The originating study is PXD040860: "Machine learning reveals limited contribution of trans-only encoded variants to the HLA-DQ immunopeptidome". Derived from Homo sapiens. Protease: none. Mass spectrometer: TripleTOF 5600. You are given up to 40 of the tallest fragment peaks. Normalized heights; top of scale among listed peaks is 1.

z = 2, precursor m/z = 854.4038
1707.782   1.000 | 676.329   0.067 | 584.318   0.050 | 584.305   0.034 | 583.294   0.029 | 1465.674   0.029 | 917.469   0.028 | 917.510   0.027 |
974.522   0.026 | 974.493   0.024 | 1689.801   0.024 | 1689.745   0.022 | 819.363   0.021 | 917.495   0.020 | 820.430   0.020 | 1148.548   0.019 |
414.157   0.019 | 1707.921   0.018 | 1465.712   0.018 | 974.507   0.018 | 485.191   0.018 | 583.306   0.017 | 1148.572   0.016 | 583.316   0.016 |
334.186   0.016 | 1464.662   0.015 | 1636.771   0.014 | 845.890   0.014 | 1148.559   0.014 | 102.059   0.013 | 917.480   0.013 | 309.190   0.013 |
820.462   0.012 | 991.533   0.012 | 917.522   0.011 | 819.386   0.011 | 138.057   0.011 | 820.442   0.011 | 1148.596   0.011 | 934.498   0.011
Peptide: (ac)-AENGESSGPPRPSRGPA
How sure: very strong
Modifications: acetylation on the N-terminus | Formula: C69H110N24O27 | Calculated monoisotopic mass: 1706.7972 Da | Error: -2.4 ppm | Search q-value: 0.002 | Protein: Ubiquilin-2 (UBQLN2, Q9UHD9) | Position in protein: 2-18 | Observed mass: 1706.793 Da | Order not shown by the fragments: A1-E2, P9-R11, P12-R14, G15-A17
Annotated peaks:
584.318  y6
934.498  y9
991.533  y10
583.306  y12^2+
676.329  y14^2+
1465.712  y15
414.157  b4
1464.662  b14
820.442  y8-NH3
917.495  y9-NH3
974.522  y10-NH3
1148.572  y12-NH3
845.890  p-NH3^2+
1707.782  p